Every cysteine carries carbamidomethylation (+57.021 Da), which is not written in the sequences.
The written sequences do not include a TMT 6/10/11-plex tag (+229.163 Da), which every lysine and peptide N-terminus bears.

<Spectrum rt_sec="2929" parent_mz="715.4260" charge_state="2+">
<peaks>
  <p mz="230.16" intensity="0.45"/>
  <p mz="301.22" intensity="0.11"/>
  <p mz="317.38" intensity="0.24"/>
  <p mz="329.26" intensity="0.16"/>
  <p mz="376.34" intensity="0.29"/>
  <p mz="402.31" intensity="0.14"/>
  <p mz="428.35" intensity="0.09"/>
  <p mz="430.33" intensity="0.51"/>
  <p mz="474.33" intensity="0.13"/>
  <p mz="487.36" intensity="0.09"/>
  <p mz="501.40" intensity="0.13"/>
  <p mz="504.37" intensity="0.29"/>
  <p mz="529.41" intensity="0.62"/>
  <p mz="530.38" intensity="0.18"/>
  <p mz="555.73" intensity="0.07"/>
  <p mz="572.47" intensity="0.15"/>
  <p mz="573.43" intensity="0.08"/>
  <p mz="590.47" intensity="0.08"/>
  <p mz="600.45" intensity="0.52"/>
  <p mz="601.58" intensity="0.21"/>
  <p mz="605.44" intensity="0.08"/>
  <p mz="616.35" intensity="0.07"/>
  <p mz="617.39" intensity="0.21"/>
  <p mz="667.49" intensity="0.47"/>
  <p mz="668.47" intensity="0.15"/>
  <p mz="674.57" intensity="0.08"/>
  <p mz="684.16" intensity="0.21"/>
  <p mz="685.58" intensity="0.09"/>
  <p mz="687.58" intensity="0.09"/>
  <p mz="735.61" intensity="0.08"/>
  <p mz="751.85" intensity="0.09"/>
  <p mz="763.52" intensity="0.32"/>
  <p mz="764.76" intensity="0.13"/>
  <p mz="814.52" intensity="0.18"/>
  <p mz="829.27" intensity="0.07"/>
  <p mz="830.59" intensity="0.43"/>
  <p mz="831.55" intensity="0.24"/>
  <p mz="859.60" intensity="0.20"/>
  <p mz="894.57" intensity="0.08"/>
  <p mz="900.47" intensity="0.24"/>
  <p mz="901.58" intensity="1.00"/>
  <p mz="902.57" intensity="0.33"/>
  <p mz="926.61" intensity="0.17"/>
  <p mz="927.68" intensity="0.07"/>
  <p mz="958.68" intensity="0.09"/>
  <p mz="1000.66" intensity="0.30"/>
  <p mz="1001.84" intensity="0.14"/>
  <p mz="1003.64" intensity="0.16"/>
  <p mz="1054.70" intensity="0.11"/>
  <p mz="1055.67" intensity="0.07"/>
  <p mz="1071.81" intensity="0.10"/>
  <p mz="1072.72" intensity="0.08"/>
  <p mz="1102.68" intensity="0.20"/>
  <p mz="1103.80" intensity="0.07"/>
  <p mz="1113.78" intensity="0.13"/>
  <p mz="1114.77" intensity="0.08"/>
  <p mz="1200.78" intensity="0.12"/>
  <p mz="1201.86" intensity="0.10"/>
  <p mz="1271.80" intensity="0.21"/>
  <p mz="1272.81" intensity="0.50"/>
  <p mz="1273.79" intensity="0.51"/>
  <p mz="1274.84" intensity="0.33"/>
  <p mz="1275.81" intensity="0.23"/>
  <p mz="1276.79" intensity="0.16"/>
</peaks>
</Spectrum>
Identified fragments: y1+ +K (376.34); y2+ +Q (504.37); y3+ +Y (667.49); y4+ +Y (830.59); y5+ +A (901.58); y6+ +V (1000.66); y7+ +L (1113.78); b1+ +S (317.38); b2+ +L (430.33); b3+ +V (529.41); b4+ +A (600.45); b5+ +Y (763.52); b6+ +Y (926.61); b7+ +Q (1054.70); y2-NH3+ (487.36); a2+ (402.31); a3+ (501.40); a4+ (572.47); b3+ iso1 (530.38); b4+ iso1 (601.58); y3+ iso1 (668.47); y4+ iso1 (831.55); y5+ iso1 (902.57); b6+ iso1 (927.68); y6+ iso1 (1001.84); b7+ iso1 (1055.67); y7+ iso1 (1114.77)
Candidate: SLVAYYQK
Probability: 99%
Other contenders: none in contention
Molecular formula: C62[13C]8H110N12[15N]2O17 | Explained intensity: 55% | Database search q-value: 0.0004 | Protein: 30S ribosomal protein S9, chloroplastic (PCAL00307_LOCUS3492, A0A7S3ZMH9) | Residues: 88-95 | Neutral mass: 1428.837 Da

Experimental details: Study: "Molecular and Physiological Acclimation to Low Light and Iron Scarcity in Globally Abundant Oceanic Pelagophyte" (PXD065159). organism=Pelagomonas calceolata. Sample conditions: strain: CCMP1756; material: cells; medium: Aquil synthetic seawater; mixed conditions: iron replete, deplete and resupply at high and low light, day and night, plus pooled reference; fraction: 9. The proteins underwent trypsin digestion. Acquisition details: instrument LTQ Orbitrap Velos, fragmentation CID. MS2 resolution: low (0.5 m/z tolerance).